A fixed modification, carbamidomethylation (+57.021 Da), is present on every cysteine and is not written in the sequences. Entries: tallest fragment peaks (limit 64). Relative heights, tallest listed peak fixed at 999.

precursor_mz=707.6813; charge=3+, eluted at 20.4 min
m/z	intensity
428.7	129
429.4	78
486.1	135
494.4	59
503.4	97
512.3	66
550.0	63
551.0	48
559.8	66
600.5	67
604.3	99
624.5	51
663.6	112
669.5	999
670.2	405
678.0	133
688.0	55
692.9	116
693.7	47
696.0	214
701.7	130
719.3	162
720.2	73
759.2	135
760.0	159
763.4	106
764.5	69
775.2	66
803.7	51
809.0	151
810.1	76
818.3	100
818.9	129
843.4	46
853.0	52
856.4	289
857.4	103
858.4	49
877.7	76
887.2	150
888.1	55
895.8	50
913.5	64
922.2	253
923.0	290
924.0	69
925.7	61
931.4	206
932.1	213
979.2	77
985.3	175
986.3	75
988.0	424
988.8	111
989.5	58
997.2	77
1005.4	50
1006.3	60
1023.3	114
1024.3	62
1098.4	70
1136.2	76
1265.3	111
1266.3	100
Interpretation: DRVDMGTFTLEHDVSSALK
Certainty: very high, 99%
Next best: -
Monoisotopic mass: 2120.0208 Da | Backbone bonds with an ion: 13 of 18 | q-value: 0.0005 | Residues the ladder does not order: R2-D4, M5-T7
Identified fragments: y18^3 669.5, b18^2 988.0, y8 856.4, b8 922.2, b17^2 931.4, y9 985.3, y7 719.3, b14^2 809.0, b4 486.1, b13^2 759.2, y8^2 428.7, b9 1023.3, b11 1265.3, y8 M+1 857.4, y15^2 818.3, b11 M+1 1266.3, y6 604.3, b10 1136.2, y9 M+1 986.3, y7 M+1 720.2, y10 1098.4, b9^2 512.3, b7 775.2, b9 M+1 1024.3, b9-18 1005.4, b16^2 895.8

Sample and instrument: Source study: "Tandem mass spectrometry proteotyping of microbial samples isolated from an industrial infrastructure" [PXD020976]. For digestion, trypsin was used. Data acquired on LTQ Orbitrap. Fragment tolerance: 0.5 m/z.